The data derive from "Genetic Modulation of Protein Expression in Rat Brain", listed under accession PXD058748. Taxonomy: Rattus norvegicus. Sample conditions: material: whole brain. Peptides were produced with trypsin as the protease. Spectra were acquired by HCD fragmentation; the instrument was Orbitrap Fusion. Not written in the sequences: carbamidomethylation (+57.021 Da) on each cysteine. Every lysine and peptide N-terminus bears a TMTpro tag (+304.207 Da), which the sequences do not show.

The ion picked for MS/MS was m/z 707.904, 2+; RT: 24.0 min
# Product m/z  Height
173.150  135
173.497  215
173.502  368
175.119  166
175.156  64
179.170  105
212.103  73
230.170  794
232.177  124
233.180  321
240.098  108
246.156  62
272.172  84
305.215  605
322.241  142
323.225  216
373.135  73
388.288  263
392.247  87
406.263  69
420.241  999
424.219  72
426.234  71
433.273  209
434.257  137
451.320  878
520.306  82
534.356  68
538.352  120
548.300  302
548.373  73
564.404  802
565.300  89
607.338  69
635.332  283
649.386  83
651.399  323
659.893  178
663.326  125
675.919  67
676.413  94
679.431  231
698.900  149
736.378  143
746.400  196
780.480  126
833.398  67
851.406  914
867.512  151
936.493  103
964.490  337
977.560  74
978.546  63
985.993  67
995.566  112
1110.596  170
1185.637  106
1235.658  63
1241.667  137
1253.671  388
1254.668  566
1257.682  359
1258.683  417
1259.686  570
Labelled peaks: 305.22 -> tag ion, 392.25 -> a1, 420.24 -> b1, 434.26 -> y5++, 451.32 -> y1, 520.31 -> a2, 548.30 -> b2, 564.40 -> y2, 607.34 -> a3, 635.33 -> b3, 679.43 -> y3, 698.90 -> parent-H2O++, 736.38 -> b4, 780.48 -> y4, 833.40 -> b5-H2O, 851.41 -> b5, 867.51 -> y5, 936.49 -> a6, 964.49 -> b6, 977.56 -> y6-H2O, 978.55 -> y6-NH3, 995.57 -> y6
Top hit: DQSTDLK
Confidence in the match: 99%
Elemental formula: C48[13C]14H105N11[15N]4O21
Bonds covered: 6 of 6
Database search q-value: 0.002
From protein: Golgin B1 (Golgb1, G3V6A8)
Residues: 2296-2302
Protein's organism: Rattus norvegicus
Observed mass: 1413.793 Da